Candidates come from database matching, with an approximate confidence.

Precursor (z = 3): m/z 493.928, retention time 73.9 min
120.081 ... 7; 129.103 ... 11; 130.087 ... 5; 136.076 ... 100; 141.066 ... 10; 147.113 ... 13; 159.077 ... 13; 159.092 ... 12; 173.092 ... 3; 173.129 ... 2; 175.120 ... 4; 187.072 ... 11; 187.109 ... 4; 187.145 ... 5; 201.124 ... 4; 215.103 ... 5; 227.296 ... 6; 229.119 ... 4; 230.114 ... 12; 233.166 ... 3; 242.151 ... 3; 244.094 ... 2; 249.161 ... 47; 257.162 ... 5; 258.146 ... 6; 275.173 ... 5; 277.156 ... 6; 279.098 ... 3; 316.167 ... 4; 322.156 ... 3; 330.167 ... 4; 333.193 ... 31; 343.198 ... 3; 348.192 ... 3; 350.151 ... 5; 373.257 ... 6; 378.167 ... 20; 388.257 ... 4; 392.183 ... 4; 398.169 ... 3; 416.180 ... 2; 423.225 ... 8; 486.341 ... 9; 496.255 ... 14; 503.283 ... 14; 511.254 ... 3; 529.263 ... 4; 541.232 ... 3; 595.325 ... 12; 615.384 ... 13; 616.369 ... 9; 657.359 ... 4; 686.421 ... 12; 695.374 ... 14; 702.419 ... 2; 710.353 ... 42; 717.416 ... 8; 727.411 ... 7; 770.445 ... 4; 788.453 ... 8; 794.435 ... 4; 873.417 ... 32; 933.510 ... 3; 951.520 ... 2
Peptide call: GETQLYATIDLQK [confident, 99%]
Intensity explained: 39%
Backbone bonds with an ion: 10 of 12
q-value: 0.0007
Annotated peaks: immonium Y (136.076), y4 (503.283), y1 (147.113), a2 (159.077), y1-H2O (129.103), b2 (187.072), y5 (616.369), y7 (788.453), y6 (717.416), y2-NH3 (258.146), y1-NH3 (130.087), y2 (275.173), y2-H2O (257.162), y3 (388.257), b5 (529.263), y7-H2O (770.445), int(TID) (330.167), int(LYA) (348.192), b4-H2O (398.169), b5-H2O (511.254), int(TQL) (343.198), y8-H2O (933.510), b4 (416.180), y8 (951.520)

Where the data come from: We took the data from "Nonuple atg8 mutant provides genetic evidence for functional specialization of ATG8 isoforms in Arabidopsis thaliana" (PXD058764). The sample was sourced from Arabidopsis thaliana. Recorded for this sample: strain: Col-0; material: seedlings, 7-day-old; extract: streptavidin pull-down of biotinylated proteins, on-bead trypsin digest. Proteins were cut into peptides with trypsin. The measurements used Orbitrap Exploris 480 as the mass spectrometer and HCD for fragmentation.